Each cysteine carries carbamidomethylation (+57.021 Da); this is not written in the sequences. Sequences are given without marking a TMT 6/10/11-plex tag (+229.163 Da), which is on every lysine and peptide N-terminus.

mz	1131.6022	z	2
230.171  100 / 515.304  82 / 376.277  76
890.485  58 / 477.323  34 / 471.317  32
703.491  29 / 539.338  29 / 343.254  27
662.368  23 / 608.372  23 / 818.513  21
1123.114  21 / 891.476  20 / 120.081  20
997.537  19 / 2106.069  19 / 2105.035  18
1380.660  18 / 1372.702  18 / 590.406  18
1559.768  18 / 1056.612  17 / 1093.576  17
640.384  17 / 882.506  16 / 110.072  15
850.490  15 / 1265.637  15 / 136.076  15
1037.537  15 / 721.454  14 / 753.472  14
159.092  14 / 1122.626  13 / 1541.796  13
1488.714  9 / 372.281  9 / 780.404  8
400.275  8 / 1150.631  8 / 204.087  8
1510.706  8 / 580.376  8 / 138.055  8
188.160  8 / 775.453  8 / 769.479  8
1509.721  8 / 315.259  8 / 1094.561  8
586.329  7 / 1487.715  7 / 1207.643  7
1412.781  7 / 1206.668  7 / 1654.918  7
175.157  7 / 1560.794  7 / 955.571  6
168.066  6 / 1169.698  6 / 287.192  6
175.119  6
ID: GLDFLDFLDDELTYK (confidence 0.99)
Modifications: only the fixed ones
Elemental formula: C100[13C]8H162N18[15N]2O32
Precursor mass error: +1.1 ppm
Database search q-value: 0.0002
Source protein: Stabilin-1 (STAB1, Q9NY15)
Residues: 2352-2366
Taxon: Homo sapiens
Neutral mass: 2261.190 Da
Order not fixed by the main ion series: none
Peak labels:
230.171  100 "tag ion" / 515.304  82 "b_3" / 376.277  76 "y_1"
890.485  58 "b_6" / 477.323  34 "?" / 471.317  32 "?"
703.491  29 "?" / 539.338  29 "y_2" / 343.254  27 "?"
662.368  23 "b_4" / 608.372  23 "?" / 818.513  21 "?"
1123.114  21 "?" / 891.476  20 "?" / 120.081  20 "immonium F"
997.537  19 "y_6" / 2106.069  19 "?" / 2105.035  18 "?"
1380.660  18 "?" / 1372.702  18 "y_9" / 590.406  18 "?"
1559.768  18 "?" / 1056.612  17 "?" / 1093.576  17 "?"
640.384  17 "y_3" / 882.506  16 "y_5" / 110.072  15 "?"
850.490  15 "?" / 1265.637  15 "b_9" / 136.076  15 "immonium Y"
1037.537  15 "b_7" / 721.454  14 "?" / 753.472  14 "y_4"
159.092  14 "?" / 1122.626  13 "?" / 1541.796  13 "?"
1488.714  9 "?" / 372.281  9 "a_2" / 780.404  8 "?"
400.275  8 "b_2" / 1150.631  8 "b_8" / 204.087  8 "?"
1510.706  8 "?" / 580.376  8 "?" / 138.055  8 "?"
188.160  8 "?" / 775.453  8 "b_5" / 769.479  8 "?"
1509.721  8 "b_11" / 315.259  8 "?" / 1094.561  8 "y_7-H2O"
586.329  7 "?" / 1487.715  7 "?" / 1207.643  7 "y_8-H2O"
1412.781  7 "?" / 1206.668  7 "?" / 1654.918  7 "?"
175.157  7 "?" / 1560.794  7 "?" / 955.571  6 "?"
168.066  6 "?" / 1169.698  6 "?" / 287.192  6 "b_1"
175.119  6 "?"
Likely co-fragmented peptide: LQHLENELTHDIITK, charge 2, m/z 1131.65; its peaks: y_2 477.323, y_3 590.406, b_3 608.372, y_4 703.491, b_4 721.454, y_5 818.513, b_5 850.490, y_6 955.571, b_7 1093.576, b_8 1206.668, y_12 1654.918

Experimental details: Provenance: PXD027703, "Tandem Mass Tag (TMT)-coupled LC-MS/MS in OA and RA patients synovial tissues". The sample was prepared from Homo sapiens. The sample: run type: fraction series; material: synovial tissue; mixed groups: rheumatoid arthritis pools and osteoarthritis pools; extract: high pH reversed-phase peptide fraction. The protein sample was treated with trypsin for digestion. Instrument: Q Exactive; fragmentation: HCD.